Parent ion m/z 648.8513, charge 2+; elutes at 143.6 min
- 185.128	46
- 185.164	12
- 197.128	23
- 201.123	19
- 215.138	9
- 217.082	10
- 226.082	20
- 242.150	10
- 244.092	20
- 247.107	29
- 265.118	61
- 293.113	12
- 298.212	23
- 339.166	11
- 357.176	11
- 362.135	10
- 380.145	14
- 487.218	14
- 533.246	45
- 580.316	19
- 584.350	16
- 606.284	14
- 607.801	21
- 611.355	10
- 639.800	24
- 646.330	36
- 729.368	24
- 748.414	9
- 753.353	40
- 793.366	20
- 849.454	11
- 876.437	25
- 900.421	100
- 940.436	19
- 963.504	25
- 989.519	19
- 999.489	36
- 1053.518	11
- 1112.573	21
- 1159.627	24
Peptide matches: {"IALVFFENSTR": "99%"}
Elemental formula: C60H93N15O17 | Calculated mass: 1295.6874 Da | Explained intensity: 30% | Bonds covered: 5 of 10 | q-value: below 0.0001 | Source protein: Aspartate carbamoyltransferase catalytic subunit (pyrB, Q8KBI7) | Species: Chlorobaculum tepidum | Order taken from the database: I1-A2, E7-R11
Identified fragments: 900.421 -> y_7+ | 185.128 -> b_2+ | 753.353 -> y_6+ | 999.489 -> y_8+ | 298.212 -> b_3+ | 1112.573 -> y_9+ | 606.284 -> y_5+

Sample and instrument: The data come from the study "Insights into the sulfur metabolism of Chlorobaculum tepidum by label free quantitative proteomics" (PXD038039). In terms of species, the sample is from Chlorobaculum tepidum TLS. Digestion of the proteins employed trypsin. The data were collected using HCD fragmentation.